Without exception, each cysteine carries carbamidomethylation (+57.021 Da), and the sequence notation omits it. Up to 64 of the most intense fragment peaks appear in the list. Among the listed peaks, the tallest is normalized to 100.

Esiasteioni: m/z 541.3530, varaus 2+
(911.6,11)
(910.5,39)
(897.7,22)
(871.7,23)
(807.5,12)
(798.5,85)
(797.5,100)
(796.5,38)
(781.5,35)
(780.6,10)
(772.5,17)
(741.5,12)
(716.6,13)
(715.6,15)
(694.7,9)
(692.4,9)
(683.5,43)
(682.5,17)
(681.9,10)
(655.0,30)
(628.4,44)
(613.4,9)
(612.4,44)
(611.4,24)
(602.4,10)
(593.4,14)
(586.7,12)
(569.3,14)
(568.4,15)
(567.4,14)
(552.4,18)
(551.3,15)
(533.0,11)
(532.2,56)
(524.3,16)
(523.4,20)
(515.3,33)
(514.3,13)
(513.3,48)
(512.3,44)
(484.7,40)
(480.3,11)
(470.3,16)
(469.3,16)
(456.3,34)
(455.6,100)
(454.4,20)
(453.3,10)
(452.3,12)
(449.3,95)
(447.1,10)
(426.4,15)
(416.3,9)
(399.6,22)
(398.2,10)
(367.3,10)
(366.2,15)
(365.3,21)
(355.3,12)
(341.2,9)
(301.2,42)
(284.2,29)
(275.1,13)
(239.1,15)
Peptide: no peptide assigned
Observed mass: 1080.691 Da

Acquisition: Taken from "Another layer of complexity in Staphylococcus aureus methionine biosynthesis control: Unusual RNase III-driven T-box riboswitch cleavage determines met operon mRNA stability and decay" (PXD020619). Derived from Staphylococcus aureus subsp. aureus str. Newman. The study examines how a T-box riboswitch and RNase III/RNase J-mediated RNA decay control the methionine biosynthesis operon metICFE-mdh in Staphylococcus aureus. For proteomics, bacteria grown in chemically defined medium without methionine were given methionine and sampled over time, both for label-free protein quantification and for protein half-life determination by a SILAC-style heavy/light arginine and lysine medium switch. Conditions of this sample: strain: Newman; material: cells; medium: chemically defined medium without methionine; treatment: methionine addition after methionine deprivation; dose: 10 mM methionine; time: 240 min after methionine addition; method: Orbitrap Elite, label-free. Proteins were subjected to digestion with trypsin. MS2 fragmentation method: CID. Fragments were measured at unit resolution, so match them within 0.5 m/z.